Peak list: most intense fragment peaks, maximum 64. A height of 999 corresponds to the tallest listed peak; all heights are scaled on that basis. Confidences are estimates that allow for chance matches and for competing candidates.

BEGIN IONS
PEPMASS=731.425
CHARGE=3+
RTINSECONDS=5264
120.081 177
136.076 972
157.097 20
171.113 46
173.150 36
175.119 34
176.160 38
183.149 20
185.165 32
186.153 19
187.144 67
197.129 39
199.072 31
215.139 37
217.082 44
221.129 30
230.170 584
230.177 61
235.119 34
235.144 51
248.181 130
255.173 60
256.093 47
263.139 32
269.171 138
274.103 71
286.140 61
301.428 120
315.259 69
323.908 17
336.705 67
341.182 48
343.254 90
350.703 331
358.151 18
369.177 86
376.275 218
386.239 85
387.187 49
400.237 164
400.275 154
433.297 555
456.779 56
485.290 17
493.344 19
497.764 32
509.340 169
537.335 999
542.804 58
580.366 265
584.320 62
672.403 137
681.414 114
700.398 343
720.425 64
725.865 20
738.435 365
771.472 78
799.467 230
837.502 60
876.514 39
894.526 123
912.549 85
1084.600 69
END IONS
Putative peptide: [TMT6plex]-IGHYVLGDTLGVGTFGK[TMT6plex] (confidence 99%)
Modifications: a TMT 6/10/11-plex tag on the N-terminus and a TMT 6/10/11-plex tag on K17
Molecular formula: C96[13C]8H164N22[15N]2O27
Theoretical neutral mass: 2191.2407 Da
Matched intensity: 88%
Protein: 5'-AMP-activated protein kinase catalytic subunit alpha-2 (Prkaa2, Q8BRK8)
Protein positions: 13-29
Observed mass: 2191.253 Da
Order not fixed by the main ion series: T9-L10
What each peak is:
b3: 537.335
Imm-Y: 136.076
tag ion: 230.170
y2: 433.297
y5: 738.435
b4: 700.398
b4²⁺: 350.703
y3: 580.366
b5: 799.467
y1: 376.275
Imm-F: 120.081
a3: 509.340
b5²⁺: 400.237
b2: 400.275
b3²⁺: 269.171
a4: 672.403
y7: 894.526
y4: 681.414
b1: 343.254
b6: 912.549
a5: 771.472
internal-GDT: 274.103
b8: 1084.600
a1: 315.259
internal-TL-CO: 187.144
y5-H2O: 720.425
b9-H2O²⁺: 584.320
internal-LGD: 286.140
y6: 837.502
b8²⁺: 542.804
b6²⁺: 456.779
internal-YV-CO: 235.144
internal-LGDT: 387.187
internal-GDT-H2O: 256.093
internal-LG: 171.113
internal-DT: 217.082
y7-H2O: 876.514
internal-TL-H2O: 197.129
internal-TL: 215.139
internal-YV: 263.139
internal-DT-H2O: 199.072
internal-GV: 157.097
internal-GHY: 358.151
b7²⁺: 485.290

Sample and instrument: Sampled organism(s): Mus musculus. Sample conditions: run type: fraction series; material: hippocampus; time: 12 months of age; extract: RIPA-insoluble fraction (8 M urea, 2% SDS); tmt mix: wild type and N40K transgenic; fraction: 33. Digestion was done with trypsin. The measurements used Q Exactive HF as the mass spectrometer and HCD for fragmentation.